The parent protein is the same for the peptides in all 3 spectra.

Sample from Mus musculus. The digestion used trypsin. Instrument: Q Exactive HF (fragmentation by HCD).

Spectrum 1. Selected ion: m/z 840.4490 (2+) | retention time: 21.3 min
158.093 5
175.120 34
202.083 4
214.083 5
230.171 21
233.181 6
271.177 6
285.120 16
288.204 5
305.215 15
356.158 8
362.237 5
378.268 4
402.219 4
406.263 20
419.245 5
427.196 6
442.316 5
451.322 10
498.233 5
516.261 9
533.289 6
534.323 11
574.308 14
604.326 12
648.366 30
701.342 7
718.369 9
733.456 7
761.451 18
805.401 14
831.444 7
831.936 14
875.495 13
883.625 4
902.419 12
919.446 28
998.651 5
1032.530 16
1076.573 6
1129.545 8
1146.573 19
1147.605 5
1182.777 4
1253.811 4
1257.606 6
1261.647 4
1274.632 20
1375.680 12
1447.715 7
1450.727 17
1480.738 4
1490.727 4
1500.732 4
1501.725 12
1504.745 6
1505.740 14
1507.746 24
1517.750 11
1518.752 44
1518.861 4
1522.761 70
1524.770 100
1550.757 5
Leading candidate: (+304.21)-TQNINSNANMLR (0.99)
Ion assignments: 175.120 -> y(1), 648.366 -> b(3), 919.446 -> y(8), 1274.632 -> y(11), 406.263 -> b(1), 1146.573 -> y(10), 761.451 -> b(4), 1032.530 -> y(9), 305.215 -> cleaved tag, 831.936 -> precursor-NH3++, 805.401 -> y(7), 875.495 -> b(5), 604.326 -> y(5), 902.419 -> y(8)-NH3, 534.323 -> b(2), 718.369 -> y(6), 516.261 -> y(4)-NH3, 1129.545 -> y(10)-NH3, 733.456 -> a(4), 701.342 -> y(6)-NH3, 831.444 -> precursor-H2O++, 271.177 -> y(2)-NH3, 1257.606 -> y(11)-NH3, 1076.573 -> b(7), 533.289 -> y(4), 158.093 -> y(1)-NH3, 419.245 -> y(3), 288.204 -> y(2), 1147.605 -> b(8), 378.268 -> a(1), 1261.647 -> b(9), 402.219 -> y(3)-NH3, 202.083 -> internal-NS

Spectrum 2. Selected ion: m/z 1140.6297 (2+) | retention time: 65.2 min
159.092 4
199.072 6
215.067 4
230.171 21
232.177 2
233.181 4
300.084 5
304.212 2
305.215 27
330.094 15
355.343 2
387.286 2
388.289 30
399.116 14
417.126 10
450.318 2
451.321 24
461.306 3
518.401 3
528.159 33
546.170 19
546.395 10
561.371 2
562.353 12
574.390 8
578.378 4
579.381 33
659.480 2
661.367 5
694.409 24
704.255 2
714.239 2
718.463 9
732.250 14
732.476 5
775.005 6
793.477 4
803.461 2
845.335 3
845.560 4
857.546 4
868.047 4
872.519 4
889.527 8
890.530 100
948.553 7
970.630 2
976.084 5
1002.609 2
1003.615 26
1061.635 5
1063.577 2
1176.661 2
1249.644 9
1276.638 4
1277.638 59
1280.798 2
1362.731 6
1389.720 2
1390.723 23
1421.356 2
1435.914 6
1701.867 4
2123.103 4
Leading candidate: (+42.01)-GDDSEWLK(+304.21)LPVDQK(+304.21) (0.99)
Ion assignments: 890.530 -> y(5), 1277.638 -> b(8), 528.159 -> b(5)-H2O, 579.381 -> y(2), 305.215 -> cleaved tag, 1003.615 -> y(6), 451.321 -> y(1), 694.409 -> y(3), 1390.723 -> b(9), 546.170 -> b(5), 330.094 -> b(3), 732.250 -> b(6), 399.116 -> b(4)-H2O, 562.353 -> y(2)-NH3, 417.126 -> b(4), 546.395 -> internal-LK(+304.21), 1249.644 -> a(8), 718.463 -> y(7)++, 775.005 -> y(8)++, 1362.731 -> a(9), 1435.914 -> y(7), 976.084 -> y(11)++, 732.476 -> internal-WLK(+304.21), 1701.867 -> b(12), 159.092 -> W immonium, 215.067 -> b(2), 793.477 -> y(4), 845.560 -> internal-WLK(+304.21)L, 868.047 -> y(9)++, 872.519 -> y(5)-H2O, 518.401 -> internal-LK(+304.21)-CO, 845.335 -> b(7), 561.371 -> y(2)-H2O, 714.239 -> b(6)-H2O, 659.480 -> internal-LK(+304.21)L, 704.255 -> a(6)

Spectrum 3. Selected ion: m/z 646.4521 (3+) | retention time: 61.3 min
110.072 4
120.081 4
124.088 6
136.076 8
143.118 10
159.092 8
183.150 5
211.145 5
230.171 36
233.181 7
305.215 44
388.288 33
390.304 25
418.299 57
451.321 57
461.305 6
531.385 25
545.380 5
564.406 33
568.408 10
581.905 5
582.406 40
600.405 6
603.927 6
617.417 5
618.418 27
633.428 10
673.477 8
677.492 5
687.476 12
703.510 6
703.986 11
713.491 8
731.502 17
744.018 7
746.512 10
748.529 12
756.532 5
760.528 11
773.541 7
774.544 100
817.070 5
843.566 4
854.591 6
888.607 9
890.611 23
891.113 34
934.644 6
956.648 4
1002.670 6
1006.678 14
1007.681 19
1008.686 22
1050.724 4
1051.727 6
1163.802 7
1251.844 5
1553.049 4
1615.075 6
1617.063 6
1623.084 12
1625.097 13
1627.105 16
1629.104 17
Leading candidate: (+304.21)-IISLK(+304.21)PIIK(+304.21) (0.99)
Ion assignments: 774.544 -> y(4), 418.299 -> b(1), 451.321 -> y(1), 305.215 -> cleaved tag, 582.406 -> b(5)++, 564.406 -> y(2), 618.418 -> b(3), 531.385 -> b(2), 390.304 -> a(1), 731.502 -> b(4), 687.476 -> b(7)++, 760.528 -> y(8)++, 703.986 -> y(7)++, 746.512 -> internal-ISLK(+304.21), 633.428 -> internal-SLK(+304.21), 713.491 -> b(4)-H2O, 1163.802 -> b(5), 744.018 -> b(8)++, 603.927 -> y(5)++, 600.405 -> b(3)-H2O, 703.510 -> a(4), 677.492 -> y(3), 211.145 -> internal-PI, 183.150 -> internal-PI-CO, 756.532 -> y(4)-H2O

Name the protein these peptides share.
Cytoskeleton-associated protein 5 (Ckap5, A2AGT5).